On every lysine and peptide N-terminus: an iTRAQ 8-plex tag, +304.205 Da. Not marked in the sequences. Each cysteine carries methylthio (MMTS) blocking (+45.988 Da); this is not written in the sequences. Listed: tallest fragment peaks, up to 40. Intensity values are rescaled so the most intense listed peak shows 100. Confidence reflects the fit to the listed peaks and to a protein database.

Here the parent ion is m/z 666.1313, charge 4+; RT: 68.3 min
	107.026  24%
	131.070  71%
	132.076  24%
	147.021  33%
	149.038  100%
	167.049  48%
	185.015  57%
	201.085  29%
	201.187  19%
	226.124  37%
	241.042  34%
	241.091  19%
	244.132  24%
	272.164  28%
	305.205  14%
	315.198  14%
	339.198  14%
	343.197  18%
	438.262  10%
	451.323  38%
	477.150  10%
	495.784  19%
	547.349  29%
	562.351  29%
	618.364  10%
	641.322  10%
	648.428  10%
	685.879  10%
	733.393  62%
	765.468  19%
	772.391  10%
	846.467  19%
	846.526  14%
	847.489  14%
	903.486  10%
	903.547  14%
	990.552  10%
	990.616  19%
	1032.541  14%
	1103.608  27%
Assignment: EIADLGEALATAVIPQWQK
ID confidence: 90%
Chemical formula: C107[13C]14H197N29[15N]2O35
Error: -1.4 ppm
Cleavages seen: 10 of 18
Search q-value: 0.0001
Source protein: Alanine--tRNA ligase, cytoplasmic (AARS1, P49588)
Protein positions: 794-812
Protein's organism: Homo sapiens
Order taken from the database: E1-I2, L9-I14, P15-Q16, W17-Q18
Assignments:
	107.026  24% <n/a>
	131.070  71% <n/a>
	132.076  24% <n/a>
	147.021  33% <n/a>
	149.038  100% <n/a>
	167.049  48% <n/a>
	185.015  57% <n/a>
	201.085  29% <n/a>
	201.187  19% <n/a>
	226.124  37% <n/a>
	241.042  34% <n/a>
	241.091  19% <n/a>
	244.132  24% <n/a>
	272.164  28% <n/a>
	305.205  14% <n/a>
	315.198  14% <n/a>
	339.198  14% <int IPQ>
	343.197  18% <int ATAV>
	438.262  10% <n/a>
	451.323  38% <y1>
	477.150  10% <n/a>
	495.784  19% <y5 2+>
	547.349  29% <b2>
	562.351  29% <y2-NH3>
	618.364  10% <b3>
	641.322  10% <n/a>
	648.428  10% <n/a>
	685.879  10% <n/a>
	733.393  62% <b4>
	765.468  19% <y3>
	772.391  10% <n/a>
	846.467  19% <b5>
	846.526  14% <n/a>
	847.489  14% <n/a>
	903.486  10% <b6>
	903.547  14% <n/a>
	990.552  10% <y5>
	990.616  19% <n/a>
	1032.541  14% <b7>
	1103.608  27% <b8>

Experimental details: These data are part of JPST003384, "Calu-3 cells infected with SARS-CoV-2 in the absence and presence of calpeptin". Material from Homo sapiens was analysed. The sample: strain: Calu-3; material: cells. Proteins were cut into peptides with trypsin. The spectra were recorded on TripleTOF 5600.